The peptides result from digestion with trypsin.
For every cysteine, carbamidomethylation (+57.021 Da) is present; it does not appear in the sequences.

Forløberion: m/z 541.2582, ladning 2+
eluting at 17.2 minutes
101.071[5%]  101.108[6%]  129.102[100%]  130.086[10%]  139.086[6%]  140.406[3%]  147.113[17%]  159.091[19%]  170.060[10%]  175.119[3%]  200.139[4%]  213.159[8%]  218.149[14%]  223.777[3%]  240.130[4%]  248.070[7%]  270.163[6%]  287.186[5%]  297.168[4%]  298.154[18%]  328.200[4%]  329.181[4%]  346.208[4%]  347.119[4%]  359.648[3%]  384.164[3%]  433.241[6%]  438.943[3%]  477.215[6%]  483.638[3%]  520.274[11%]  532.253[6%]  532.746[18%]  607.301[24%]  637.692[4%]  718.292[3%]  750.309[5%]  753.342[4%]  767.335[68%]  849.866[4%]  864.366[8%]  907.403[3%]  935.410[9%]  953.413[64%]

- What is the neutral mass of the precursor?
  1080.502 Da, the result of (m/z minus 1.00728) times 2.

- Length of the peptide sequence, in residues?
  Number of residues: 9.

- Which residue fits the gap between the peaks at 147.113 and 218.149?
  With a residue mass of 71.037, alanine (A) matches the gap of 71.036.

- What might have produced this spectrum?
  KWCSSSQAK (0.99)

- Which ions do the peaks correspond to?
  101.071 [Imm-Q]; 101.108 [a1]; 129.102 [y1-H2O]; 130.086 [y1-NH3]; 147.113 [y1]; 159.091 [Imm-W]; 200.139 [y2-H2O]; 218.149 [y2]; 248.070 [internal CS]; 287.186 [a2]; 297.168 [b2-H2O]; 298.154 [b2-NH3]; 328.200 [y3-H2O]; 329.181 [y3-NH3]; 346.208 [y3]; 347.119 [internal WC]; 359.648 [b6-H2O^2+]; 433.241 [y4]; 477.215 [y8^2+]; 520.274 [y5]; 532.253 [precursor-H2O^2+]; 532.746 [precursor-NH3^2+]; 607.301 [y6]; 718.292 [b6-H2O]; 750.309 [y7-NH3]; 767.335 [y7]; 864.366 [b7]; 907.403 [a8]; 935.410 [b8]; 953.413 [y8]

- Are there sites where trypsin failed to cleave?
  Missed cleavages: 1; C-terminal to K1.

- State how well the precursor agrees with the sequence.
  By calculation the m/z is 541.2584, which means an error of -0.4 ppm.

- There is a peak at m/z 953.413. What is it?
  m/z 953.413 = y8; the last 8 residues (WCSSSQAK), charge 1+.

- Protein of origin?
  Protein FAM151A (Fam151a, Q8QZW3), residues 5 to 13.